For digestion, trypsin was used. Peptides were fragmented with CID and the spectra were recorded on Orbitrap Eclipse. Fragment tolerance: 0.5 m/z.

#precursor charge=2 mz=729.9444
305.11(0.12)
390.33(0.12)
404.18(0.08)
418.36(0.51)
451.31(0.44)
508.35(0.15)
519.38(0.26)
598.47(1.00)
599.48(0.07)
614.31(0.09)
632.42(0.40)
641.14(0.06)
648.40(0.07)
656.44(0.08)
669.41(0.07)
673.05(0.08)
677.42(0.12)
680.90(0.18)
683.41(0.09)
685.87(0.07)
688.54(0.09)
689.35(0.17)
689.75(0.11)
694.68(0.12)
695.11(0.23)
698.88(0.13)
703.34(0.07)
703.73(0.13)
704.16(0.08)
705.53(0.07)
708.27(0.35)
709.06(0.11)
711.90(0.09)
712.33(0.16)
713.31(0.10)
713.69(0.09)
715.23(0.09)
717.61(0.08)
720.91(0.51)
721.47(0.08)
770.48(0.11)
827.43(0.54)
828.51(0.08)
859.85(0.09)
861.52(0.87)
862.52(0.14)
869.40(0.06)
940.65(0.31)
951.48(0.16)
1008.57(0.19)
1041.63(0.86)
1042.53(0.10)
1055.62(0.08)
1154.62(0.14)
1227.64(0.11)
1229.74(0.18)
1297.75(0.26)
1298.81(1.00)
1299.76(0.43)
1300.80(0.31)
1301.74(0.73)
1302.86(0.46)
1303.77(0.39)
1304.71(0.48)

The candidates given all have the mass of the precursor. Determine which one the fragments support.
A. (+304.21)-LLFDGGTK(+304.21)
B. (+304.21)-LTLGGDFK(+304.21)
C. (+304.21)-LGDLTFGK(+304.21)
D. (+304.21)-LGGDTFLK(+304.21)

Option B: (+304.21)-LTLGGDFK(+304.21). b and y ions with a match: 4 for A, 13 for B, 8 for C and 5 for D.

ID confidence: 0.99
What each peak is: 451.31 is y1+; 598.47 is y2+; 770.48 is y4+; 827.43 is y5+; 940.65 is y6+; 1041.63 is y7+; 418.36 is b1+; 519.38 is b2+; 632.42 is b3+; 689.35 is b4+; 861.52 is b6+; 1008.57 is b7+; 390.33 is a1+; 720.91 is prec-H2O++; 599.48 is y2+ iso1; 828.51 is y5+ iso1; 862.52 is b6+ iso1; 1042.53 is y7+ iso1